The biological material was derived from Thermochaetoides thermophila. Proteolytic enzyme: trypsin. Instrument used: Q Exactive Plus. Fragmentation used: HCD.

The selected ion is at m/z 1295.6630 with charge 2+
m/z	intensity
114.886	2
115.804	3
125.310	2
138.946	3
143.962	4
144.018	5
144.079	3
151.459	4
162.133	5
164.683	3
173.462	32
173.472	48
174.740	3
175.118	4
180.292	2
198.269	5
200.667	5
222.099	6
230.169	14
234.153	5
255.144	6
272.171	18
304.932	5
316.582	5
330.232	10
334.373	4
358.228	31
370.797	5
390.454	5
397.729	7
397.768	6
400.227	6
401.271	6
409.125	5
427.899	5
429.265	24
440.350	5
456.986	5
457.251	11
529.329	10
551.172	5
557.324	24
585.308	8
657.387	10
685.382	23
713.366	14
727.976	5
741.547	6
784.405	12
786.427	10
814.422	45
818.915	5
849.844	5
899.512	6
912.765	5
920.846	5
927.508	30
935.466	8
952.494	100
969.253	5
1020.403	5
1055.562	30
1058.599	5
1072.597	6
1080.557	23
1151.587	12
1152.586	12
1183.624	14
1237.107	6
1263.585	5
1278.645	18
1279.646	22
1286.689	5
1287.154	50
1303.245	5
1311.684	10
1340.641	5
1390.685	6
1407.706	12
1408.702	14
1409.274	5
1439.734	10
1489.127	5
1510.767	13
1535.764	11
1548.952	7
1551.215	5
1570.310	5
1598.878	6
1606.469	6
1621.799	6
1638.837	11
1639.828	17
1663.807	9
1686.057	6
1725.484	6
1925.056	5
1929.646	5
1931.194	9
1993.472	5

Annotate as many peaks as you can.
y1 at 175.118; y2 at 272.171; y3 at 400.227; y4 at 457.251; y5 at 585.308; y6 at 713.366; y7 at 784.405; y9 at 952.494; y10 at 1080.557; y11 at 1151.587; y12 at 1279.646; y13 at 1407.706; y14 at 1535.764; y15 at 1663.807; b1 at 358.228; b2 at 429.265; b3 at 557.324; b4 at 685.382; b5 at 814.422; b6 at 927.508; b7 at 1055.562; b8 at 1183.624; b9 at 1311.684; b10 at 1439.734; b11 at 1510.767; b12 at 1638.837; y2-NH3 at 255.144; y9-NH3 at 935.466; y13-NH3 at 1390.685; b12-NH3 at 1621.799; a1 at 330.232; a2 at 401.271; a3 at 529.329; a4 at 657.387; a5 at 786.427; a6 at 899.512; precursor-NH3^2 at 1287.154; tag ion at 230.169; y11 M+1 at 1152.586; y13 M+1 at 1408.702; b12 M+1 at 1639.828

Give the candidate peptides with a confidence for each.
[+229.1629]-QAQQELQQQQAQPAAQQGQPR
Est. probability: 99%

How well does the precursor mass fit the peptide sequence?
Taking 1295.6678 as the calculated m/z, the error equals -3.7 ppm.